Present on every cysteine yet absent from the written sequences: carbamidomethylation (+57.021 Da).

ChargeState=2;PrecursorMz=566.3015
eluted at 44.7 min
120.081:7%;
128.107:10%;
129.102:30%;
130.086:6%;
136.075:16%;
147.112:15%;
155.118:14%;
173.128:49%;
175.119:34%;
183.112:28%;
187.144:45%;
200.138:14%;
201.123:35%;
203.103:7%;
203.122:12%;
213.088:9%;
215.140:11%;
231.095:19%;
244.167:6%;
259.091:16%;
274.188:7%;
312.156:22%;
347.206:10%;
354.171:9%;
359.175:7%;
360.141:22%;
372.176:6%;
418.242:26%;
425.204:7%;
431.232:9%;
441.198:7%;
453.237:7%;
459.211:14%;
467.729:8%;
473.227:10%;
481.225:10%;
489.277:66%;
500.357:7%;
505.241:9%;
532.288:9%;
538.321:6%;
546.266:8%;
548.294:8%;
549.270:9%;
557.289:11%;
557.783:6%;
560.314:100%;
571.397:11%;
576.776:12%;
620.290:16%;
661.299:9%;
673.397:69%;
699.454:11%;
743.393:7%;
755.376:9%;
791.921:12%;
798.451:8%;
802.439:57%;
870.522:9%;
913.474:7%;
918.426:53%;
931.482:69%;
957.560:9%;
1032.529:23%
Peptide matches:
* VTEELAAATAR | very high
Elemental formula: C47H82N14O18
Theoretical neutral mass: 1130.5932 Da
Intensity explained: 60%
Backbone bonds with an ion: 9 of 10
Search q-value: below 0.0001
Observed mass: 1130.588 Da
Residues the ladder does not order: T9-A10
Peaks accounted for:
- 173.128: a2
- 175.119: y1
- 183.112: b2-H2O
- 201.123: b2
- 203.103: int(TE-CO)
- 213.088: int(TE-H2O)
- 231.095: int(TE)
- 259.091: int(EE)
- 312.156: b3-H2O
- 347.206: y3
- 360.141: int(TEE)
- 372.176: int(EEL)
- 418.242: y4
- 441.198: b4-H2O
- 459.211: b4
- 473.227: int(TEEL)
- 489.277: y5
- 557.783: precursor-NH3++
- 560.314: y6
- 673.397: y7
- 802.439: y8
- 913.474: y9-H2O
- 931.482: y9
- 1032.529: y10

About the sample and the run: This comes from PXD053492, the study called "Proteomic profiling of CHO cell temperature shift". organism=Cricetulus griseus. Sample details: strain: CHO-K1 (monoclonal antibody producing); material: cells; medium: SFM-II; treatment: 37 °C (no shift). The enzyme used for digestion was trypsin. Spectra were recorded on Orbitrap Eclipse using HCD fragmentation.